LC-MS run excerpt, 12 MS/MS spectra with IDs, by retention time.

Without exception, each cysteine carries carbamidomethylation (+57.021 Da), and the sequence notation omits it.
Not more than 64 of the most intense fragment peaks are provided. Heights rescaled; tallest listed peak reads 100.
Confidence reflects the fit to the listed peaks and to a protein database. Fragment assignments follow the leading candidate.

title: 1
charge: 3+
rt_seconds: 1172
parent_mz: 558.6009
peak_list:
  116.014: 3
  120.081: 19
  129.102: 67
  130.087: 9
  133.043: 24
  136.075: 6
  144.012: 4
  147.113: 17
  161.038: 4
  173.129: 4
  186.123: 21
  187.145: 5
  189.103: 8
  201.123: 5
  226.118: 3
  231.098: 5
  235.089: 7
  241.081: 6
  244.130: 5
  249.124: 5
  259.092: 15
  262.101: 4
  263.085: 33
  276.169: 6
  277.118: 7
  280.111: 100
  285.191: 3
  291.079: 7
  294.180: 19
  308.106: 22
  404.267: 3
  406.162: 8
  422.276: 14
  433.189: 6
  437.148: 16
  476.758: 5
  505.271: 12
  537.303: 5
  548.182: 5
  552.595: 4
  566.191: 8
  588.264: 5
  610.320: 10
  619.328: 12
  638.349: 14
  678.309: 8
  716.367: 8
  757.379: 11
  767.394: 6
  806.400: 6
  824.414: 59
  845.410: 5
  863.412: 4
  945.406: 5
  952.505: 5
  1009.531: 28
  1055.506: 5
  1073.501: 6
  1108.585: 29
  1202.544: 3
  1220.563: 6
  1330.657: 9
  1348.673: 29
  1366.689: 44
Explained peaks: y1 (147.113), y2 (294.180), y3 (422.276), y4 (537.303), y5 (638.349), y6 (767.394), y7 (824.414), y8 (952.505), y8^2 (476.758), y9 (1009.531), y9^2 (505.271), y11^2 (619.328), y12 (1366.689), y13^2 (757.379), b2 (308.106), b3 (437.148), b4 (566.191), y1-H2O (129.102), y1-NH3 (130.087), y2-H2O (276.169), y3-H2O (404.267), y7-H2O (806.400), y11-H2O^2 (610.320), y12-H2O (1348.673), b4-H2O (548.182), a1 (133.043), a2 (280.111), p-H2O^3 (552.595), GK internal (186.123), ET internal (231.098), EE-H2O internal (241.081), DK internal (244.130), FE-CO internal (249.124), EE internal (259.092), FE internal (277.118), VGK internal (285.191), FEE internal (406.162), Imm-F (120.081)
Proposed peptide: CFEEVGKGETDKFK
Match confidence: secure
Organism: Sordaria macrospora; Order taken from the database: none

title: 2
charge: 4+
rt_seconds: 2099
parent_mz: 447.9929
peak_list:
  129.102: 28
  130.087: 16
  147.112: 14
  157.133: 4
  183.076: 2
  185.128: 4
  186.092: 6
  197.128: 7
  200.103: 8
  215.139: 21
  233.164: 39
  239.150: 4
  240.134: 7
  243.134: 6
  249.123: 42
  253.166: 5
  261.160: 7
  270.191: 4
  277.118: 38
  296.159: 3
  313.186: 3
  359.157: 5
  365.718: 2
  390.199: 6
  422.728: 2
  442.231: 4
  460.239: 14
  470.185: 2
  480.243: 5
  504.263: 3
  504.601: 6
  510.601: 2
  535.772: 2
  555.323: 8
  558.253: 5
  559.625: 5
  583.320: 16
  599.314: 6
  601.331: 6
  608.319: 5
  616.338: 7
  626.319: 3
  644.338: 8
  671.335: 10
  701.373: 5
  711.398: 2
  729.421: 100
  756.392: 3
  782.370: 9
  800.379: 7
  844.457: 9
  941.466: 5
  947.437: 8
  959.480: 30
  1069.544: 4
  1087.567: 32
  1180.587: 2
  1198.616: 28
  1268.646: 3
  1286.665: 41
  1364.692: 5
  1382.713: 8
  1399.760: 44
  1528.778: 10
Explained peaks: y1 (147.112), y4 (460.239), y5 (616.338), y6 (729.421), y7 (844.457), y7^2 (422.728), y8 (959.480), y8^2 (480.243), y9 (1087.567), y10^2 (608.319), y11 (1286.665), y12 (1399.760), y13 (1528.778), b2 (261.160), b3 (390.199), y1-H2O (129.102), y1-NH3 (130.087), y4-H2O (442.231), y5-NH3 (599.314), y8-H2O (941.466), y9-H2O (1069.544), y9-NH3^2 (535.772), y10-NH3 (1198.616), y11-H2O (1268.646), y12-NH3 (1382.713), y13-NH3^2 (756.392), a2 (233.164), LA-CO internal (157.133), LA internal (185.128), AQ internal (200.103), EL-CO internal (215.139), EL internal (243.134), FE-CO internal (249.123), LR internal (270.191), FE internal (277.118), LAQ internal (313.186), KDD internal (359.157)
Proposed peptide: LFELAQKDDLRPSEK
Match confidence: secure
Organism: Sordaria macrospora; Order taken from the database: L1-F2, P12-E14

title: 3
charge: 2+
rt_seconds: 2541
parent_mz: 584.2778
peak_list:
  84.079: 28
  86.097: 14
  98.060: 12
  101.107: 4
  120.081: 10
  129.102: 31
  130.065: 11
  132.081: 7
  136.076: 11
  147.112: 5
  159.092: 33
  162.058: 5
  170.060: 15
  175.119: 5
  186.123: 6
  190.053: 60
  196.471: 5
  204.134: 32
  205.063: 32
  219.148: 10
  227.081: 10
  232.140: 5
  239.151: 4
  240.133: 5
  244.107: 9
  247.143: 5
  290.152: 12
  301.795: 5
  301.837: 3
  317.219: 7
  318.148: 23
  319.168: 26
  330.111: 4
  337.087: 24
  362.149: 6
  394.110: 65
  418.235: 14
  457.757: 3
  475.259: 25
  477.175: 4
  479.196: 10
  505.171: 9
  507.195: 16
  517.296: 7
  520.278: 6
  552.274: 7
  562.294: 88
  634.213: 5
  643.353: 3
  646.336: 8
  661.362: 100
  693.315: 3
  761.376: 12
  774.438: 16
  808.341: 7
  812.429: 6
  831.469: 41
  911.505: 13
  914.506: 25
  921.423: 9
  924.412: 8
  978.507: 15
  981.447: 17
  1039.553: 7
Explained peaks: y1 (175.119), y2 (232.140), y3 (319.168), y4 (418.235), y5 (475.259), y6 (562.294), y7 (661.362), y8 (774.438), y9 (831.469), y10 (978.507), b1 (190.053), b2 (337.087), b3 (394.110), b4 (507.195), y7-H2O (643.353), y10-CH4SO (914.506), b3-CH4SO (330.111), a1 (162.058), a4 (479.196), p-CH4SO^2 (552.274), M(ox)G internal (205.063), M(ox)GL internal (318.148), Imm-L/I (86.097)
Proposed peptide: (ac)-M(ox)M(ox)GLVSGVSGR
Match confidence: secure
Organism: Sordaria macrospora; Order taken from the database: none

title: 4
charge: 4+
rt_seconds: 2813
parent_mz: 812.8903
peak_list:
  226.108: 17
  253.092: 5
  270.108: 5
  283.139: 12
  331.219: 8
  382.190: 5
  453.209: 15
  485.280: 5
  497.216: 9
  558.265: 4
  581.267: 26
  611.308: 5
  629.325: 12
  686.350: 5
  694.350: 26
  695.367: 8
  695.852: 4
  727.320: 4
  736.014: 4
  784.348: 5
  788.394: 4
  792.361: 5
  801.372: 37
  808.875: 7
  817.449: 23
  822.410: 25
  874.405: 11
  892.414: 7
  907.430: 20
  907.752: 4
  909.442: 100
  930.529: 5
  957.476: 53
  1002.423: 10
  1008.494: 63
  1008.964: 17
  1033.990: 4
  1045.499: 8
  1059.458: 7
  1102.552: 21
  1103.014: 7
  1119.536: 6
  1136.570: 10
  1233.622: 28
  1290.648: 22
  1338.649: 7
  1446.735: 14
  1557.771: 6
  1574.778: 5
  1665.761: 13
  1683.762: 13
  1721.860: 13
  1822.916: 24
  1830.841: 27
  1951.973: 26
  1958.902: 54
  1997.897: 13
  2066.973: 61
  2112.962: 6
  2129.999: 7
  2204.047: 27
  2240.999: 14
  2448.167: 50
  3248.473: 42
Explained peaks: y3 (453.209), y4 (581.267), y5 (694.350), y6 (822.410), y7 (909.442), y8 (1008.494), y9 (1136.570), y10 (1233.622), y11 (1290.648), b5 (558.265), b6 (686.350), b9 (957.476), b12 (1338.649), b15 (1683.762), b16 (1830.841), b17 (1958.902), b19 (2112.962), b20 (2240.999), y7-NH3 (892.414), y9-NH3 (1119.536), b15-H2O (1665.761), b18-H2O (1997.897), HD internal (253.092), GDP internal (270.108), QGP internal (283.139), PFH internal (382.190), DPFH internal (497.216)
Proposed peptide: RASENKVGDPFHDETFQGPQVSQLQYDR
Match confidence: secure
Organism: Sordaria macrospora; Order taken from the database: R1-N5, V7-D9, P10-H12, D13-T15, Y26-R28

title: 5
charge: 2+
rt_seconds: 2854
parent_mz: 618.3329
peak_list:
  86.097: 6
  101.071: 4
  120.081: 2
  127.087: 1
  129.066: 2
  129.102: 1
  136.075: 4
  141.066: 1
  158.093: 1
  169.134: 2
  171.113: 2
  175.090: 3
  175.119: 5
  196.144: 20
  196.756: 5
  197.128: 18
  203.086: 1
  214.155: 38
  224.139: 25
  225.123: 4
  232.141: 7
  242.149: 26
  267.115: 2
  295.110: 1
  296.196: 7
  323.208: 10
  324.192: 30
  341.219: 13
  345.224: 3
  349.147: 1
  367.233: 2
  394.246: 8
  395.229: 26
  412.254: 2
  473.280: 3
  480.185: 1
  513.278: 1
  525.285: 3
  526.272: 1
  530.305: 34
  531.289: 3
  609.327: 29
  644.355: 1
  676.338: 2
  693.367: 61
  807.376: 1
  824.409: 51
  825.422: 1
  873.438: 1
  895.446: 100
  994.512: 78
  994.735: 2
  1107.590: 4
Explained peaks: y1 (175.119), y2 (232.141), y3 (345.224), y4 (473.280), y5 (530.305), y6 (693.367), y7 (824.409), y8 (895.446), y9 (994.512), y10 (1107.590), b2 (242.149), b3 (341.219), b4 (412.254), y1-NH3 (158.093), y5-NH3 (513.278), y6-NH3 (676.338), y7-NH3 (807.376), b2-H2O (224.139), b2-NH3 (225.123), b3-H2O (323.208), b3-NH3 (324.192), b4-H2O (394.246), b4-NH3 (395.229), b5-H2O (525.285), b5-NH3 (526.272), a1 (101.071), a2 (214.155), p-H2O^2 (609.327), VA internal (171.113), AM-CO internal (175.090), AM internal (203.086), MY-CO internal (267.115), MY internal (295.110), Imm-L/I (86.097), Imm-Y (136.075)
Proposed peptide: QLVAMYGQLGR
Match confidence: secure
Organism: Sordaria macrospora; Order taken from the database: none

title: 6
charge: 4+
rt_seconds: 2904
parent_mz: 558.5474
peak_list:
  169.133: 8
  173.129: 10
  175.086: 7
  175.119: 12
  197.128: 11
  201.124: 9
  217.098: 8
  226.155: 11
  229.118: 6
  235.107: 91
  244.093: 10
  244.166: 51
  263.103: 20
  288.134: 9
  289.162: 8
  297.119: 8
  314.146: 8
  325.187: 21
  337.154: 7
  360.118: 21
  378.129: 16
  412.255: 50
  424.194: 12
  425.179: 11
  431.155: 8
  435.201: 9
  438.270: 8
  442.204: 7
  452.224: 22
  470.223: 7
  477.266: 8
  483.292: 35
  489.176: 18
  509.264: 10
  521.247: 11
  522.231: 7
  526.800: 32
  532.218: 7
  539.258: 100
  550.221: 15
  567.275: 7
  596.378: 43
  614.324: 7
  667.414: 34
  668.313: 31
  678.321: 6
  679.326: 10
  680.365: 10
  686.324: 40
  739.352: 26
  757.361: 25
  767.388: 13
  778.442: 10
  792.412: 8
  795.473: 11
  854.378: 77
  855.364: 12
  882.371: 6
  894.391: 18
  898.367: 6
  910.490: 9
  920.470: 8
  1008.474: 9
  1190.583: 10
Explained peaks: y2 (244.166), y4 (412.255), y5 (483.292), y6 (596.378), y7 (667.414), y8 (795.473), b3 (314.146), b4 (442.204), b5 (539.258), b9 (1008.474), y2-H2O (226.155), y8-NH3 (778.442), b3-NH3 (297.119), b4-H2O (424.194), b4-NH3 (425.179), b5-H2O (521.247), b5-NH3 (522.231), b8-NH3 (894.391), b11-H2O (1190.583), PKDE internal (470.223), PKDEP internal (567.275), PKDEPL internal (680.365)
Proposed peptide: QANQPKDEPLSLDQALAPAPK
Match confidence: secure
Organism: Sordaria macrospora; Order taken from the database: Q1-N3, K6-P9, L10-D13, P18-A19, P20-K21

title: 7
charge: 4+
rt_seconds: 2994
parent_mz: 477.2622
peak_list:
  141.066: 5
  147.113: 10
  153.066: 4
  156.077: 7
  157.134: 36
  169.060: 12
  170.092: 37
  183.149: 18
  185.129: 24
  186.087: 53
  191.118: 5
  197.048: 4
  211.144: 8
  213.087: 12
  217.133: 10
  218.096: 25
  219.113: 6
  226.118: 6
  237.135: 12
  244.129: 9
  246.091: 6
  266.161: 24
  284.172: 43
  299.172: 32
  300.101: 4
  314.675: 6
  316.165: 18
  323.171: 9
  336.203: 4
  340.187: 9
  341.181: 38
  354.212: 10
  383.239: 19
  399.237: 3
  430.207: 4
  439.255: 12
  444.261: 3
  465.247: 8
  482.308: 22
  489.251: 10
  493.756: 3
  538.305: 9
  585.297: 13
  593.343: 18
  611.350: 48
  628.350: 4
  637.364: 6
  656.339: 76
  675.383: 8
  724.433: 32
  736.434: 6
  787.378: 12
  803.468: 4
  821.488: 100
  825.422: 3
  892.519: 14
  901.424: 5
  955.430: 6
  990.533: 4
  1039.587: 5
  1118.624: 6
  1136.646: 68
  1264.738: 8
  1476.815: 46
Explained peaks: y1 (147.113), y2 (284.172), y3 (383.239), y4 (482.308), y5 (611.350), y6 (724.433), y7 (821.488), y8 (892.519), y9 (1039.587), y10 (1136.646), y11 (1264.738), y13 (1476.815), b2 (185.129), b3 (299.172), b4 (430.207), y2-H2O (266.161), y5-H2O (593.343), y6-NH3^2 (354.212), y7-H2O (803.468), y10-H2O (1118.624), a2 (157.134), PL-CO internal (183.149), AN internal (186.087), FA-CO internal (191.118), PL internal (211.144), PD internal (213.087), NM-CO internal (218.096), FA internal (219.113), VH internal (237.135), DK internal (244.129), NM internal (246.091), PFA internal (316.165), VVH internal (336.203), PLE internal (340.187), PDK internal (341.181), PLEV internal (439.255), KPFA internal (444.261), EVVH internal (465.247), PDKPFA internal (656.339), PLEVVH internal (675.383)
Proposed peptide: IANMPDKPFAPLEVVHK
Match confidence: secure
Organism: Sordaria macrospora; Order taken from the database: I1-A2, P5-D6

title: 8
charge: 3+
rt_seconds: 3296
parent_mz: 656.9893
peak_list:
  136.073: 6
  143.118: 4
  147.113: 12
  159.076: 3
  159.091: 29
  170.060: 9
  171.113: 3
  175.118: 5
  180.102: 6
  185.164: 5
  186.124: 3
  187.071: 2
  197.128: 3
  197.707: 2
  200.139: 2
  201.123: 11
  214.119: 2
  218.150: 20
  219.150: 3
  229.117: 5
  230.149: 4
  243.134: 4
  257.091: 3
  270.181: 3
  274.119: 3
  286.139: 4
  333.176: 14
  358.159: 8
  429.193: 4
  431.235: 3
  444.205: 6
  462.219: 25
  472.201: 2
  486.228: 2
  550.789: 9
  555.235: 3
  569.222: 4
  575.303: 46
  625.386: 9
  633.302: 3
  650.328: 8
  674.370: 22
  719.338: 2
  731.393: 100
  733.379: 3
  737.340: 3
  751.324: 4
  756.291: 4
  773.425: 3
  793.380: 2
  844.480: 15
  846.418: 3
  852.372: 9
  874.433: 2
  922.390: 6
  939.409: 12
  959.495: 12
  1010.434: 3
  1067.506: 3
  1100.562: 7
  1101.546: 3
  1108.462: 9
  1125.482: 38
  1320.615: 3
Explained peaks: y1 (147.113), y2 (218.150), y3 (333.176), y4 (462.219), y5 (575.303), y6 (674.370), y7 (731.393), y8 (844.480), y9 (959.495), b2 (274.119), b5 (650.328), b10 (1125.482), y2-H2O (200.139), y2-NH3 (201.123), y4-H2O (444.205), b5-NH3 (633.302), b8-NH3 (922.390), b10-NH3 (1108.462), LG-CO internal (143.118), DA-CO internal (159.076), LG internal (171.113), DA internal (187.071), DL internal (229.117), TK internal (230.149), IE internal (243.134), LGV internal (270.181), DLG internal (286.139), IED internal (358.159), Imm-W (159.091)
Proposed peptide: WSTKFSSDADLGVIEDAK
Match confidence: secure
Organism: Sordaria macrospora; Order taken from the database: W1-S2, T3-F5, S6-A9

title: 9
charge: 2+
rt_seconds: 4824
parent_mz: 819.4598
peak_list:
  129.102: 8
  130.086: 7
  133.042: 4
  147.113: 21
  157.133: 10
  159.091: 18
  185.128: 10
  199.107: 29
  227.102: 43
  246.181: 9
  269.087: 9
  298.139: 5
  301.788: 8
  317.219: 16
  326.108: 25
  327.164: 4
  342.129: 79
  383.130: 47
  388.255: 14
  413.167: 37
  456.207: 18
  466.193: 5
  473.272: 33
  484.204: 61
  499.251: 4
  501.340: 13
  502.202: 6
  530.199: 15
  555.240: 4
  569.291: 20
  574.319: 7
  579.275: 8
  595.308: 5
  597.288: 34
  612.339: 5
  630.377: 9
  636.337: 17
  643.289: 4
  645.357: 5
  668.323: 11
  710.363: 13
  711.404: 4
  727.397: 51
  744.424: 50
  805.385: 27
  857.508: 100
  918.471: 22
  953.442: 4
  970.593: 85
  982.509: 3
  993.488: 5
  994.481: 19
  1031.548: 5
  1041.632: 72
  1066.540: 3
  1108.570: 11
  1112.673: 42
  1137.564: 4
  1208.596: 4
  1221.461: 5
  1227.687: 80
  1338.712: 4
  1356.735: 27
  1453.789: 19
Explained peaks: y1 (147.113), y2 (246.181), y3 (317.219), y4 (388.255), y5 (501.340), y6 (630.377), y7 (744.424), y8 (857.508), y9 (970.593), y10 (1041.632), y11 (1112.673), y12 (1227.687), y13 (1356.735), y14 (1453.789), y14^2 (727.397), b2 (185.128), b6 (597.288), b7 (668.323), y1-H2O (129.102), y1-NH3 (130.086), y13-H2O (1338.712), b6-H2O (579.275), a2 (157.133), a6 (569.291), PE-CO internal (199.107), PE internal (227.102), APE internal (298.139), PED internal (342.129), APED internal (413.167), PEDAA internal (484.204)
Proposed peptide: IAPEDAAILNELAAVK
Match confidence: secure
Organism: Sordaria macrospora; Order taken from the database: I1-A2

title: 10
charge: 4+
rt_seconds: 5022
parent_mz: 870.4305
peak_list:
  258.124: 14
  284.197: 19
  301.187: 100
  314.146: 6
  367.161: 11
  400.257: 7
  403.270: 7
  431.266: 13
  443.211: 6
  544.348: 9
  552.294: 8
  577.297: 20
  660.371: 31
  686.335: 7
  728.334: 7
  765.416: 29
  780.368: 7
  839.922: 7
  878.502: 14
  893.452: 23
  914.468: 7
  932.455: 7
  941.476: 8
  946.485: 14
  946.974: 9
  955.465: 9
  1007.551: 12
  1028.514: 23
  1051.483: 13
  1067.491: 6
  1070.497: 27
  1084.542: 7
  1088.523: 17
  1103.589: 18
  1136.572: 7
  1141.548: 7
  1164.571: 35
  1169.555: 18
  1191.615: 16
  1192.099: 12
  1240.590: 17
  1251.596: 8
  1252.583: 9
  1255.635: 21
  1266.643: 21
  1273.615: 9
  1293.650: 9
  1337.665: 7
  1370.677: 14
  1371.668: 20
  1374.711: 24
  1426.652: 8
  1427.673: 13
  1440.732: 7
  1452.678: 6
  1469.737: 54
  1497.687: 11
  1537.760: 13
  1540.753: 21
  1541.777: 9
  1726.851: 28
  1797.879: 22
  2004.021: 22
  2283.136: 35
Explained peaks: y3 (301.187), y4 (400.257), y6 (660.371), y9 (941.476), y10 (1028.514), y13 (1255.635), y14 (1370.677), y15 (1469.737), y16 (1540.753), y17 (1726.851), y18 (1797.879), b3 (284.197), b4 (431.266), b5 (544.348), b9 (932.455), b9-H2O (914.468), b11-H2O (1088.523), b12-H2O (1251.596), a4 (403.270), NAQ internal (314.146)
Proposed peptide: VALFLGSDESSYVNAQAWAVDGGLSSGHPYVPGK
Match confidence: probable
Organism: Sordaria macrospora; Order taken from the database: V1-L3, G6-E9, S10-Q16, G22-L24, S26-H28, P29-Y30, P32-K34
Probable co-eluting peptide: VEVDYLGGVHTFSAQEISAM(ox)VLTK (3+, m/z 870.78): b4 (443.211), y7 (765.416), y8 (878.502), y13 (1440.732), y14 (1541.777), y21 (2283.136)

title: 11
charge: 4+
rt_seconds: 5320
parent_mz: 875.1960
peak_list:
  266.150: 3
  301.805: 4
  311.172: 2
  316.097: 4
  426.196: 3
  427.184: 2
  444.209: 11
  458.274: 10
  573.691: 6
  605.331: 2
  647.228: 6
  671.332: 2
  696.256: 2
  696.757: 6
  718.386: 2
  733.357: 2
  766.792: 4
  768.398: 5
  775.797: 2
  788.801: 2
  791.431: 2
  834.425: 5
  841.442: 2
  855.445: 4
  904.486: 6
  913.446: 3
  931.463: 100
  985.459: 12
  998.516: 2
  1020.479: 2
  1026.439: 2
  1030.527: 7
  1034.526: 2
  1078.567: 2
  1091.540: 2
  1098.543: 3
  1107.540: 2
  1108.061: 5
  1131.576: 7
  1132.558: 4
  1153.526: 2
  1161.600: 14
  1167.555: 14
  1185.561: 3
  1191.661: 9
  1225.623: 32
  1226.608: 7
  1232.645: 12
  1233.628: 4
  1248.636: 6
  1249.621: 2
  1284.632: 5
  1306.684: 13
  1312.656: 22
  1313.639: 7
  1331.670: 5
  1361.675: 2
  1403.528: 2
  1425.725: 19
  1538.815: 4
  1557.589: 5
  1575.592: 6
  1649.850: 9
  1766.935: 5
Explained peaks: y4 (458.274), y6 (718.386), y7 (855.445), y10 (1225.623), y11 (1312.656), y12 (1425.725), y13 (1538.815), y17^2 (998.516), b6 (671.332), b9 (985.459), b10 (1098.543), b11 (1185.561), b12 (1284.632), y14-NH3 (1649.850), y22-NH3^2 (1248.636), b11-H2O (1167.555), b24-NH3^2 (1313.639), KEGE internal (444.209)
Proposed peptide: NLKEGEQGELSVFATEVQLLSPCLHM(ox)LPSVR
Match confidence: probable
Organism: Sordaria macrospora; Order taken from the database: N1-E6, Q7-E9, F13-A14, T15-Q18, P22-L24, M26-L27, P28-R31

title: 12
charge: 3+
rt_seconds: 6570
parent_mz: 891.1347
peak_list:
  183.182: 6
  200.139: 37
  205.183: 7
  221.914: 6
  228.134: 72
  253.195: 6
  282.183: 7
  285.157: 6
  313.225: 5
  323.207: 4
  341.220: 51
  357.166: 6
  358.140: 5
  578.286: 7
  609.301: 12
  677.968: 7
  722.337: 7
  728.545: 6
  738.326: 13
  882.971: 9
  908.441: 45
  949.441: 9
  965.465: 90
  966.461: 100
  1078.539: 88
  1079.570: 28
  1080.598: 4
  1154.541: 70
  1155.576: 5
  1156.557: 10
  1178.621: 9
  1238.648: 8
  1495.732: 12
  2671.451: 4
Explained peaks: y5 (609.301), y8 (908.441), y9 (965.465), y10 (1078.539), b2 (228.134), b3 (341.220), b12 (1238.648), b3-H2O (323.207), a2 (200.139), a3 (313.225), IGN internal (285.157), y9 isotope (966.461)
Proposed peptide: NLLPMQSGIGNIANAVIGGLENSNFK
Match confidence: probable
Organism: Sordaria macrospora; Order taken from the database: N1-L2, P4-I12, A13-V16, G19-E21, N22-K26

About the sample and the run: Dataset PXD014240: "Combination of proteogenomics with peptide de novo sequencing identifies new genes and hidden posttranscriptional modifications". The origin of the sample is Sordaria macrospora. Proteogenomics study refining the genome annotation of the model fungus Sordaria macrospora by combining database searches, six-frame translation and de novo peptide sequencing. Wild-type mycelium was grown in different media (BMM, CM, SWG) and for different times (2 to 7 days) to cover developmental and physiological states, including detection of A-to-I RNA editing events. Experimental condition: strain: R19027 (wild type); genotype: wild type; genome: PRJNA391581; material: mycelium; time: 7 days; medium: BMM liquid medium; method: trypsin digestion, pH 8. Digestion of the proteins employed trypsin.